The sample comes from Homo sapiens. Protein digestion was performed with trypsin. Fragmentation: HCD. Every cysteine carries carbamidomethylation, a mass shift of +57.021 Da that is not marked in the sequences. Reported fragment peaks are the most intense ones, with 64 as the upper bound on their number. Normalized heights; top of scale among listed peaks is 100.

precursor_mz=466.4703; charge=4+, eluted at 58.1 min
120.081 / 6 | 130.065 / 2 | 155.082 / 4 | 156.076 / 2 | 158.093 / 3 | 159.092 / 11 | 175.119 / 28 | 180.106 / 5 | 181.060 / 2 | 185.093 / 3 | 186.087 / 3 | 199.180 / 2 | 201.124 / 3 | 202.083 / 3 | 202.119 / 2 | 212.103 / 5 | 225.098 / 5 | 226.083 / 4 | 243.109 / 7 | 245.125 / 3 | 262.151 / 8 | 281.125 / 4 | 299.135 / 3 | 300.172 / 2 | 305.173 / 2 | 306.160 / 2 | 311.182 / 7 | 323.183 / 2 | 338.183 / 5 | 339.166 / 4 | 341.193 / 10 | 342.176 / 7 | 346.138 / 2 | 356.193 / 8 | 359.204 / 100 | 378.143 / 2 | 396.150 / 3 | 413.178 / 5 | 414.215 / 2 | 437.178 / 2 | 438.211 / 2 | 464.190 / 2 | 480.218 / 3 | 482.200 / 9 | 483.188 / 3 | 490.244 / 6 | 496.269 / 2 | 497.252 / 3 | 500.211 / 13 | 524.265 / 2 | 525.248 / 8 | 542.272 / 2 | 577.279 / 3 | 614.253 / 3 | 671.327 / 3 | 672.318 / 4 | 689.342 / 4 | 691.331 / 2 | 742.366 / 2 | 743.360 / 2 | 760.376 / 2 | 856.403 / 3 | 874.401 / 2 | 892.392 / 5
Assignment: QNLWFANPGGSNSMPSR (confidence 99%)
Chemical formula: C80H119N25O25S | Calculated monoisotopic mass: 1861.8530 Da | Protein: Protein Smaug homolog 1 (SAMD4A, Q9UPU9) | Location: 639-655 | Organism: Homo sapiens | Measured neutral mass: 1861.852 Da
Assigned peaks:
175.119 y1
262.151 y2
359.204 y3
180.106 y3^2+
490.244 y4
577.279 y5
892.392 y9
243.109 b2
356.193 b3
542.272 b4
689.342 b5
760.376 b6
158.093 y1-NH3
245.125 y2-NH3
341.193 y3-H2O
342.176 y3-NH3
225.098 b2-H2O
226.083 b2-NH3
338.183 b3-H2O
339.166 b3-NH3
524.265 b4-H2O
525.248 b4-NH3
671.327 b5-H2O
672.318 b5-NH3
742.366 b6-H2O
856.403 b7-H2O
155.082 int(PG)
185.093 int(PS)
186.087 int(AN)
202.083 int(SN)
212.103 int(NP)
299.135 int(PGGS)
300.172 int(LW)
346.138 int(GSNS)
413.178 int(PGGSN)
414.215 int(NLW)
500.211 int(PGGSNS)
120.081 F immonium
159.092 W immonium